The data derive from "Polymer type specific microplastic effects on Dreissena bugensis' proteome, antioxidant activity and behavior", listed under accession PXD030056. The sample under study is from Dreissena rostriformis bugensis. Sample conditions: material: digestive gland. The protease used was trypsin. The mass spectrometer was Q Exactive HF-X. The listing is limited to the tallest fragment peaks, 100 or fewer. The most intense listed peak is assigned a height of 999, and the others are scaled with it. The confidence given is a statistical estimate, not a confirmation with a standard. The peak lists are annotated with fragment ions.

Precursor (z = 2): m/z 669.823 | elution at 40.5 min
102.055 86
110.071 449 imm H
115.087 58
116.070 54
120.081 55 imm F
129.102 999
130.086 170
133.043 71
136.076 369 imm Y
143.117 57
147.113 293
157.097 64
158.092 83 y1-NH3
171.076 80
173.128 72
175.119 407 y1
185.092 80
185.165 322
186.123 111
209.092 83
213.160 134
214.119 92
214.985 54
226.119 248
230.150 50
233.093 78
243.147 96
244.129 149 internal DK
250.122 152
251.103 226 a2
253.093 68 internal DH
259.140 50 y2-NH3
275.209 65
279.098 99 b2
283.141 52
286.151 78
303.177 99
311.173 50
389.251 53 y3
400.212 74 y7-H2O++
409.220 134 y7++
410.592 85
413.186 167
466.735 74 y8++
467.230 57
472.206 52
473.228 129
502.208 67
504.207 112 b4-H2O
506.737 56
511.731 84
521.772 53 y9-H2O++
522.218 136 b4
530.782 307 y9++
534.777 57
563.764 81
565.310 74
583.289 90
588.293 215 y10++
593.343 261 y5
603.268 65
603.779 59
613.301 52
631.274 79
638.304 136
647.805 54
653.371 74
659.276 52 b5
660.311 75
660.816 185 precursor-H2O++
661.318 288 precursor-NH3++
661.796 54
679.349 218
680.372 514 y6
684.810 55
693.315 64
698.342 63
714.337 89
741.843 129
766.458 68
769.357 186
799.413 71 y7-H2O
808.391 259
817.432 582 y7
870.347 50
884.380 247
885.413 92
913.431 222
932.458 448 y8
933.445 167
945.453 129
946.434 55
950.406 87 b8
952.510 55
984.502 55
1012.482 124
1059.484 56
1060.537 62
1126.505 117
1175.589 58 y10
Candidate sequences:
- YDKDHSGFLTR: 99%
Formula: C59H87N17O19
Monoisotopic mass: 1337.6364 Da
Explained intensity: 41%
Backbone bonds with an ion: 8 of 10
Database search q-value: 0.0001
Neutral mass: 1337.631 Da